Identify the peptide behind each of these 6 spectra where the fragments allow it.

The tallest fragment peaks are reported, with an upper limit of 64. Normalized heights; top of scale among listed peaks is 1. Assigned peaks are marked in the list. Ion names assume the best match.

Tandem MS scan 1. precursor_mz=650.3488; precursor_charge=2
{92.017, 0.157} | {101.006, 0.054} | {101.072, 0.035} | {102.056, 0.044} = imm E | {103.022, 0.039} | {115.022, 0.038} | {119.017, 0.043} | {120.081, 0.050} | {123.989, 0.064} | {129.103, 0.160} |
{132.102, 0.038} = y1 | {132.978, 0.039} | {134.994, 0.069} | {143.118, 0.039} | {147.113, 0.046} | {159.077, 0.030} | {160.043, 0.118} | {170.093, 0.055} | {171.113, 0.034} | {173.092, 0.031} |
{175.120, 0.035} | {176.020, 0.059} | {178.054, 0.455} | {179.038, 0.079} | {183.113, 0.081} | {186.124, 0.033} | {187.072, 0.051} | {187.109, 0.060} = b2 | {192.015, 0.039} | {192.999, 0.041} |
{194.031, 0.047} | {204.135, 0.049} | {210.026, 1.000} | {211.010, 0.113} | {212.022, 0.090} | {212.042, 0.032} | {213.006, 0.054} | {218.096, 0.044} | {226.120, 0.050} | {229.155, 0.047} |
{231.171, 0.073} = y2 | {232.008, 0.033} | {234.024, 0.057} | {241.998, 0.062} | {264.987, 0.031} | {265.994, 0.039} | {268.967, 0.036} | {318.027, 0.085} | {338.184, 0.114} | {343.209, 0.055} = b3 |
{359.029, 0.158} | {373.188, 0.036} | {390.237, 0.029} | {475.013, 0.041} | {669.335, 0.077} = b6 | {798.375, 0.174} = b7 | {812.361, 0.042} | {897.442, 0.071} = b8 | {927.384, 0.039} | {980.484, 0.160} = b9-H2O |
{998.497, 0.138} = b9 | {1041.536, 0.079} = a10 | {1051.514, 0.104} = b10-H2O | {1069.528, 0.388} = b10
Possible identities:
1. SVRPNDEVTAVL [99%]
PTMs: none; Elemental formula: C55H94N16O20; From protein: Prolactin-inducible protein (PIP, P12273); Neutral mass: 1298.683 Da

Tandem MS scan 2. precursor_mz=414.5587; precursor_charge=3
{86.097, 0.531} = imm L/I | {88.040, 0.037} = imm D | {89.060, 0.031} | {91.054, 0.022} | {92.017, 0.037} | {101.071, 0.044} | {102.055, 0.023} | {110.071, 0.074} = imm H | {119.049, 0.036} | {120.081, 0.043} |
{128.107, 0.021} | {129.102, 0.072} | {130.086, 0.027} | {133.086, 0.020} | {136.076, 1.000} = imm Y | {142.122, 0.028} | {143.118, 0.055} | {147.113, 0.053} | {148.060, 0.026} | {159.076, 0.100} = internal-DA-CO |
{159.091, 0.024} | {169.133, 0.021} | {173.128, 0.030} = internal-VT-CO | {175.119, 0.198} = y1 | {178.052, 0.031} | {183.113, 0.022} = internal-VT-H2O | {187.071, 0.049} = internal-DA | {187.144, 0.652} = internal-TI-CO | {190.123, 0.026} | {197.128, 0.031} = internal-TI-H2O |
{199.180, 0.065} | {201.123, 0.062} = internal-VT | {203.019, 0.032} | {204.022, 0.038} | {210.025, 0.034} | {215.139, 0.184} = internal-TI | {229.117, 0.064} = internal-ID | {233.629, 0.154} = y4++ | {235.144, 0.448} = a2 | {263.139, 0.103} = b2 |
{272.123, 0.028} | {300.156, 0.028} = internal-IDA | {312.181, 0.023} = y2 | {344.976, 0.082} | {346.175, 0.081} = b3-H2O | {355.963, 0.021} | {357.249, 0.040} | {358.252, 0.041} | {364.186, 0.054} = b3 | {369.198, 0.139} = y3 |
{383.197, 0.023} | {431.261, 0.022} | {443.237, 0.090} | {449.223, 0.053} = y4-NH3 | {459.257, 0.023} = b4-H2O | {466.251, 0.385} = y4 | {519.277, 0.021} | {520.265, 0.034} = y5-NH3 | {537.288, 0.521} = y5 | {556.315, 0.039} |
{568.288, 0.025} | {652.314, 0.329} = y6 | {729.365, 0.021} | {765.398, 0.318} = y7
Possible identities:
1. YVTIIDAPGHR [99%]
PTMs: none; Elemental formula: C56H88N16O16; Neutral mass: 1240.654 Da

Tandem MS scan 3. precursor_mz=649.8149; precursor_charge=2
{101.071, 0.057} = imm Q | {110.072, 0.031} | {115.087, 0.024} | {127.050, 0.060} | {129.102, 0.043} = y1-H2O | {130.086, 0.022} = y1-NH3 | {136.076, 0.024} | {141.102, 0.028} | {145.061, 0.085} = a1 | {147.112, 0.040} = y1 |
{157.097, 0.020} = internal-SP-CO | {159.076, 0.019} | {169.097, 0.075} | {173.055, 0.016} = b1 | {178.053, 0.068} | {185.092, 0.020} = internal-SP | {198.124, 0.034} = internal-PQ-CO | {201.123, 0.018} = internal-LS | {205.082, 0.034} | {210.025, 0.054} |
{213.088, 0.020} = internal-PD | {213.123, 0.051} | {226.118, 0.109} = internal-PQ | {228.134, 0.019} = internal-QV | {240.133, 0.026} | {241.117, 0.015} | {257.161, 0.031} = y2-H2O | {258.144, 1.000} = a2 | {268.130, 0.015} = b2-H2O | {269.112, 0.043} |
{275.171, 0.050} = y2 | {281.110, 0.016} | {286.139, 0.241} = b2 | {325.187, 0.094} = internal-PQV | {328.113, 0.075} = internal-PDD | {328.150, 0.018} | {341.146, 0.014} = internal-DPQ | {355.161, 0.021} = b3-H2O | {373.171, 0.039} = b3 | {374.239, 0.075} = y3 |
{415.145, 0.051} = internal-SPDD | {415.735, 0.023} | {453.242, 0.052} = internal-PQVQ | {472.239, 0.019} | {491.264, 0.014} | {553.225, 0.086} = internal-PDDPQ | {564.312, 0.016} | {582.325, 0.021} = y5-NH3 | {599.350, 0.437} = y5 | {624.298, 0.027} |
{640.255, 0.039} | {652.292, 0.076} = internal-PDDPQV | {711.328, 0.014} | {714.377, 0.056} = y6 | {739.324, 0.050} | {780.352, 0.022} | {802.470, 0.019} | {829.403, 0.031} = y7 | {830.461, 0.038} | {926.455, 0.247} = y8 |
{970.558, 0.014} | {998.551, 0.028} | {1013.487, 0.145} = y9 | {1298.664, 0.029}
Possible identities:
1. (+57.02)-DLSPDDPQVQK [75%]
2. D(+57.02)LSPDDPQVQK [10%]
The doubt is over which residue is modified.
From protein: Cystatin-M (CST6, Q15828); Neutral mass: 1297.615 Da

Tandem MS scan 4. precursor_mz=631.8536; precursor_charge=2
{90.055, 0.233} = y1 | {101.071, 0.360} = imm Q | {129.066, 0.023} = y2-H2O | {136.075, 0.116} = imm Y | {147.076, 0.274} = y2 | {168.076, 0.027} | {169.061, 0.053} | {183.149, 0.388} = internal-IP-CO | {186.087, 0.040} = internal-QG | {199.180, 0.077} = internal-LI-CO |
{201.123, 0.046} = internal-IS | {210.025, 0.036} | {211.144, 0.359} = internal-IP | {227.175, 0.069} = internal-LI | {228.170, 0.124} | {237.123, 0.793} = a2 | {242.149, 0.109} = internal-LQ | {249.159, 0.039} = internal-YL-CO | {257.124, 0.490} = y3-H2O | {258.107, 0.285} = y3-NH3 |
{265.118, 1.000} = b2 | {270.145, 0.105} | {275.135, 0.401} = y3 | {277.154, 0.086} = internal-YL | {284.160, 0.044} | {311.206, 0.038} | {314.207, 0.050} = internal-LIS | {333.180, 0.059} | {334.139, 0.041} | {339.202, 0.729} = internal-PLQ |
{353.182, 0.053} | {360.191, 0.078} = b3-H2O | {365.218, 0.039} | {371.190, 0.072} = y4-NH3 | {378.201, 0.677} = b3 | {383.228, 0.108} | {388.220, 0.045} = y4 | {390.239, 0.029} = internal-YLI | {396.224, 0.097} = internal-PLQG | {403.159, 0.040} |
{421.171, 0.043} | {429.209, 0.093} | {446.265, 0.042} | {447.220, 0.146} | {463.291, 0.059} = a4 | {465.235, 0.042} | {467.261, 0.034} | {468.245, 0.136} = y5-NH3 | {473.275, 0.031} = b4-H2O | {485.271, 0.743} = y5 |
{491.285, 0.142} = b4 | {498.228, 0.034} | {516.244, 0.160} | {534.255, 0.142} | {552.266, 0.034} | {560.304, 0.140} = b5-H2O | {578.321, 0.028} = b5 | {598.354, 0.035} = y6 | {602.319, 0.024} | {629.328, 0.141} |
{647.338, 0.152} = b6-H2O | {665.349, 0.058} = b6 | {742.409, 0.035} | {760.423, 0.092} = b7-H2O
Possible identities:
1. TYLISSIPLQGA [99%]
PTMs: none; Elemental formula: C58H95N13O18; From protein: Prolactin-inducible protein (PIP, P12273); Neutral mass: 1261.693 Da

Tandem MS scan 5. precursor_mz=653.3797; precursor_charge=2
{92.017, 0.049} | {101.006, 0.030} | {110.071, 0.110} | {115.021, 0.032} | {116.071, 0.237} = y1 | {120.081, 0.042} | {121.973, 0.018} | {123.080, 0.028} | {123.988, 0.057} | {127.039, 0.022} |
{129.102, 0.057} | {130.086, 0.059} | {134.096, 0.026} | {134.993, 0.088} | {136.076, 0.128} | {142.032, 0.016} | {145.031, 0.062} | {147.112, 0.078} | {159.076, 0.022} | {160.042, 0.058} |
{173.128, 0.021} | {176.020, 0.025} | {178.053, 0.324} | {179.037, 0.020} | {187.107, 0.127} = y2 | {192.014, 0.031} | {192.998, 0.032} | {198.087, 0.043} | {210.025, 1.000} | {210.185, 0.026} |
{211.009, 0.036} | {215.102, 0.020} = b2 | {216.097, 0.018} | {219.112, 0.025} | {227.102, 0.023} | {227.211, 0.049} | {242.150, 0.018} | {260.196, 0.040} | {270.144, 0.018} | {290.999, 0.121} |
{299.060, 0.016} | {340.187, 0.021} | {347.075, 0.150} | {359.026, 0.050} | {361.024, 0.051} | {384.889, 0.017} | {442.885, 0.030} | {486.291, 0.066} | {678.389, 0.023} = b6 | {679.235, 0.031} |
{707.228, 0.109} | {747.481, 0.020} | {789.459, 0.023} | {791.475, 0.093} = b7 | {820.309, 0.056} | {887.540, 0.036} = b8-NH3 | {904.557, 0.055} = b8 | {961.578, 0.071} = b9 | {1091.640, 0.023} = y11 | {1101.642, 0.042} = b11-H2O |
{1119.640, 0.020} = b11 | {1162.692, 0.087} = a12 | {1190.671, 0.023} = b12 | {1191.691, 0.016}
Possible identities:
1. DVPRPILLGASAP [99%]
PTMs: none; Elemental formula: C59H100N16O17; From protein: von Willebrand factor A domain-containing protein 5A (VWA5A, O00534); Neutral mass: 1304.745 Da

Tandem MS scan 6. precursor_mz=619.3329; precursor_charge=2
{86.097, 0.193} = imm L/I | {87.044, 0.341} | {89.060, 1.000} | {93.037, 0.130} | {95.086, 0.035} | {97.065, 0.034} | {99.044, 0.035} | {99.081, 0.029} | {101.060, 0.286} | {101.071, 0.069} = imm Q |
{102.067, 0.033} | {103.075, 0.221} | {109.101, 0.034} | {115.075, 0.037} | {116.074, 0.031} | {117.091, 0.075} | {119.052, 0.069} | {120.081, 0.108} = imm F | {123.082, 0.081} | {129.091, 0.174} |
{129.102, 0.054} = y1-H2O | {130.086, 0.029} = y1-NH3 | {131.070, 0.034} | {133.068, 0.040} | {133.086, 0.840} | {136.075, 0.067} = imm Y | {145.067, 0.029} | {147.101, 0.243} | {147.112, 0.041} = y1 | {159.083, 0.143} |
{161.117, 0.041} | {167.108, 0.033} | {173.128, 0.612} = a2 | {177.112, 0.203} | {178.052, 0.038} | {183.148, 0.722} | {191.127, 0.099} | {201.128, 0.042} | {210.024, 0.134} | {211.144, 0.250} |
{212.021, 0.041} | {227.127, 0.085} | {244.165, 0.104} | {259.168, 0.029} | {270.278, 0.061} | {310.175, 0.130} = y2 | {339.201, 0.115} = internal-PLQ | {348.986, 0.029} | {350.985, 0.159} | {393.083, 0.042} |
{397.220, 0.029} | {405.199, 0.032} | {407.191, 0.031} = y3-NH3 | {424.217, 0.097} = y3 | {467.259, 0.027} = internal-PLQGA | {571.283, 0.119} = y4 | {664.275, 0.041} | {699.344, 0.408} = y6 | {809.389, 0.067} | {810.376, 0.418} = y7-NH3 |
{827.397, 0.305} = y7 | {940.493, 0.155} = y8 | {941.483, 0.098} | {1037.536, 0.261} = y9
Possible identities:
1. SIPLQGAFNYK [99%]
PTMs: none; Elemental formula: C58H88N14O16; From protein: Prolactin-inducible protein (PIP, P12273); Neutral mass: 1236.651 Da

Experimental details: Organism of origin: Homo sapiens. Peptides were generated by digestion with trypsin. Analysis was carried out on Q Exactive Plus. Charge deconvolution was applied to those fragments whose charge was readable.